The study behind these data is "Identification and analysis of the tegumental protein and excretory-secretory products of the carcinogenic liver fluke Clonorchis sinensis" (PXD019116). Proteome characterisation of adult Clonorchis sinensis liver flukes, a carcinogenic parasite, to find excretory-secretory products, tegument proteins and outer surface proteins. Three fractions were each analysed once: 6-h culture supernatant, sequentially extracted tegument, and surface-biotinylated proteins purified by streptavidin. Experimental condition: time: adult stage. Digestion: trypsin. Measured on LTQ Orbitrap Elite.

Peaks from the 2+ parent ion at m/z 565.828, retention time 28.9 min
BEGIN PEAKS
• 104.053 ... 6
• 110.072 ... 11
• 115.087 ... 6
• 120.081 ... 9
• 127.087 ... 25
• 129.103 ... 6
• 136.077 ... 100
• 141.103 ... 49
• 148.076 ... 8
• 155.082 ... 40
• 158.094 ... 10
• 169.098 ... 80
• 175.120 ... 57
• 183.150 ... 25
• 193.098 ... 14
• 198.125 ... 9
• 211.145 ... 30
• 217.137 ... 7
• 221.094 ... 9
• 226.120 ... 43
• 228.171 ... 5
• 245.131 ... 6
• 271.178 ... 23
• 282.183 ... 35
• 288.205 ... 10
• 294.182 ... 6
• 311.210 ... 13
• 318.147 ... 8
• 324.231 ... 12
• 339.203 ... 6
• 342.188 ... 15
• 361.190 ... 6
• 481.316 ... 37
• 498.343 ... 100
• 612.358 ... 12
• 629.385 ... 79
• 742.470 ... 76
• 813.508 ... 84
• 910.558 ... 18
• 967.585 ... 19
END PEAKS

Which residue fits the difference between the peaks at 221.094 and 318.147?
With a residue mass of 97.053, proline (P) matches the gap of 97.053.

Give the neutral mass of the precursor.
Applying (m/z − 1.00728) × 2 yields 1129.641 Da.

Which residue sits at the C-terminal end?
Arginine, R.

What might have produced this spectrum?
YGPALMPILR
Assignment confidence: firm

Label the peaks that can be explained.
ion	m/z
y4	498.343
Y immonium	136.077
y7	813.508
internal-PA	169.098
y5	629.385
y6	742.470
y1	175.120
internal-PA-CO	141.103
internal-GPA	226.120
internal-GP	155.082
y4-NH3	481.316
internal-PAL	282.183
internal-PI	211.145
internal-GP-CO	127.087
internal-PI-CO	183.150
y2-NH3	271.178
y9	967.585
y8	910.558
internal-LMP	342.188
a2	193.098
internal-PIL	324.231
y5-NH3	612.358
y2	288.205
y1-NH3	158.094
b2	221.094
b3	318.147
M immonium	104.053
internal-GPAL	339.203